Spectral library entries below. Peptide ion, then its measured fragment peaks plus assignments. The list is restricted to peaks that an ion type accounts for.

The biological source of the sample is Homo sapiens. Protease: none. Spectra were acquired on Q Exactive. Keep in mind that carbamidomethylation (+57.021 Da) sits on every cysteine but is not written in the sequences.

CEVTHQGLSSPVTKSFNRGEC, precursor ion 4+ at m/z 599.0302
101.072	5	imm. Q
110.072	10	imm. H
133.043	15	a1+
169.134	7	int PV-CO
179.049	10	y1+
197.129	4	int PV
230.150	15	int TK
239.114	6	int TH
262.085	21	a2+
272.071	3	b2-H2O+
290.080	20	b2+
298.176	5	int PVT
389.149	4	b3+
398.160	3	b7-NH3++
466.240	3	int VTHQ
490.197	4	b4+
609.245	4	b5-H2O+
627.256	7	b5+
702.014	5	y19+++
755.314	11	b6+
782.322	16	y6+
812.336	21	b7+
869.357	66	y7+
897.425	12	a8+
925.418	10	b8+
994.444	5	b9-H2O+
997.453	27	y8+
1081.474	17	b10-H2O+
1098.495	41	y9+
1277.599	3	b12-H2O+
1294.618	95	y11+
1363.642	3	y12-H2O+
1468.686	47	y13+
1581.767	14	y14+
1620.784	4	y15-H2O+
1638.798	60	y15+
1748.824	23	y16-H2O+
1766.853	15	y16+
1903.908	23	y17+
1987.920	5	y18-NH3+
2004.955	28	y18+
2085.999	14	b19+
2104.026	54	y19+
2215.061	22	b20+
2233.060	27	y20+
2393.094	100	precursor+
Confidence: 99%